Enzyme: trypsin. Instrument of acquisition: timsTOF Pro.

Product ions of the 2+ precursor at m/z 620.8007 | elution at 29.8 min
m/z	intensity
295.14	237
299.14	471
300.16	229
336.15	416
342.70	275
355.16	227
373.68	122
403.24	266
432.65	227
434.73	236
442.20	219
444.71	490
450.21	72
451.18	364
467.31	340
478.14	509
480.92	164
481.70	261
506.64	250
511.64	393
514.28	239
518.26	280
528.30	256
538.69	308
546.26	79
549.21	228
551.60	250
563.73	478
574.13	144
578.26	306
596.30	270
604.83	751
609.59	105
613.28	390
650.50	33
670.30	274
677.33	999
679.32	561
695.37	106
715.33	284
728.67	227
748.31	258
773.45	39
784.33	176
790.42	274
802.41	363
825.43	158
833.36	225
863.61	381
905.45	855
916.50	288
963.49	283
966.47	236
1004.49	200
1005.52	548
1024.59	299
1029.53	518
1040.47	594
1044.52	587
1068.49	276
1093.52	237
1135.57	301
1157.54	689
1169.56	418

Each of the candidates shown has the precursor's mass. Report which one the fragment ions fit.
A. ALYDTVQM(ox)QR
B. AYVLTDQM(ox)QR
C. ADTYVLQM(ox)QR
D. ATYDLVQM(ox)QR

Selected: D, ATYDLVQM(ox)QR. Compare the matched b and y ions: 4 for A, 3 for B, 5 for C and 8 for D.

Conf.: 99%
Peak labels: y5 677.33; y7 905.45; y7-17^2 444.71; y9 1169.56; b3 336.15; b4 451.18; y4 578.26; y8 1068.49; y6 790.42; b5-18 546.26; y3 450.21